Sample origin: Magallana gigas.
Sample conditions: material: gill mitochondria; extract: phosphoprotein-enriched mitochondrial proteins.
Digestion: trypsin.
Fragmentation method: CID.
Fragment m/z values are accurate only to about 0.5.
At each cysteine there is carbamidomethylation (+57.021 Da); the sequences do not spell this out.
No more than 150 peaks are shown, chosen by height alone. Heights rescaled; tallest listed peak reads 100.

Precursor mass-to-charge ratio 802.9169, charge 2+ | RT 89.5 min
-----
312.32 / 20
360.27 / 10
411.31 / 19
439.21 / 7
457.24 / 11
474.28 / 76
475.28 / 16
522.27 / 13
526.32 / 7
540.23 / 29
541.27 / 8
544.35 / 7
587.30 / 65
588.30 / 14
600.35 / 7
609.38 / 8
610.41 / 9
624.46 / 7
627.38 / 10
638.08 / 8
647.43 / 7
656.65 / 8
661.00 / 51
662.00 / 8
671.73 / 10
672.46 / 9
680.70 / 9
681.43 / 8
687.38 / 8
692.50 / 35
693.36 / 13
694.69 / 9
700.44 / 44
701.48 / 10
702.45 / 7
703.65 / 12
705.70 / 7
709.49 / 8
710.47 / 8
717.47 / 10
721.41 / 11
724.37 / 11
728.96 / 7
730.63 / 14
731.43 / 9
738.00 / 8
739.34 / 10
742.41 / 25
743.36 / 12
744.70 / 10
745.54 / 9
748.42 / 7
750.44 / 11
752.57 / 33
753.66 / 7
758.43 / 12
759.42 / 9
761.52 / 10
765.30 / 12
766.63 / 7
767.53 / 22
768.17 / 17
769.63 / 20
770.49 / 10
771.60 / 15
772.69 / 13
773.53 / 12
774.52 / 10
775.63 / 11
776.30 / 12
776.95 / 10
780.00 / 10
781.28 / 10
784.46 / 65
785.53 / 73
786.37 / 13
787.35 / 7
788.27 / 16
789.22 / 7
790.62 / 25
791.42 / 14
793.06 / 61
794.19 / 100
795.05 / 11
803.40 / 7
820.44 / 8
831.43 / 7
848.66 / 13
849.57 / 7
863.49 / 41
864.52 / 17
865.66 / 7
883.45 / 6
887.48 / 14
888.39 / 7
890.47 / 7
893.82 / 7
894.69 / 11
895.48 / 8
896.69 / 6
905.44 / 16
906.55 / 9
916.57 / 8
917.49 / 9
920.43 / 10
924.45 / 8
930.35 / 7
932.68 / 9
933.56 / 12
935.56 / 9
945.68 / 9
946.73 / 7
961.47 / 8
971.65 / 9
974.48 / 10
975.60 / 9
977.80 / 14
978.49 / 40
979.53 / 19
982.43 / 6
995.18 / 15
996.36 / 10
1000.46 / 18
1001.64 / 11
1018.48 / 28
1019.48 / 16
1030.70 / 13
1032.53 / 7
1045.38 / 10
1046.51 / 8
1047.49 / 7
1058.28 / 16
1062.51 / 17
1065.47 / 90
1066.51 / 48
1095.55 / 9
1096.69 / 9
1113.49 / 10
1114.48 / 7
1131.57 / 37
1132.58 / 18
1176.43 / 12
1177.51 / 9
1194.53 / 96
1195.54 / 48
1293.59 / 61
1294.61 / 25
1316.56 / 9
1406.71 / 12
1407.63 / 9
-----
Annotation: 360.27 y3, 474.28 y4, 587.30 y5, 700.44 y6, 863.49 y7, 978.49 y8, 1065.47 y9, 1194.53 y10, 1293.59 y11, 647.43 y11²⁺, 1406.71 y12, 752.57 y13²⁺, 312.32 b3, 411.31 b4, 540.23 b5, 627.38 b6, 742.41 b7, 905.44 b8, 1018.48 b9, 1131.57 b10, 1316.56 b12, 961.47 y8-NH3, 522.27 b5-H2O, 609.38 b6-H2O, 724.37 b7-H2O, 1000.46 b9-H2O, 794.19 p-H2O²⁺, 475.28 y4 isotope, 541.27 b5 isotope, 588.30 y5 isotope, 701.48 y6 isotope, 743.36 b7 isotope, 864.52 y7 isotope, 906.55 b8 isotope, 979.53 y8 isotope, 1001.64 b9-H2O isotope, 1019.48 b9 isotope, 1066.51 y9 isotope, 1132.58 b10 isotope, 1195.54 y10 isotope, 1294.61 y11 isotope, 1407.63 y12 isotope
Putative peptide: TPIVESDYLINANR
Match confidence: 99%
Calculated monoisotopic mass: 1603.8206 Da
Share of listed intensity explained: 48%
Backbone bonds with an ion: 12 of 13
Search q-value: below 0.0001
Measured neutral mass: 1603.819 Da
Stretches of unproven order: N13-R14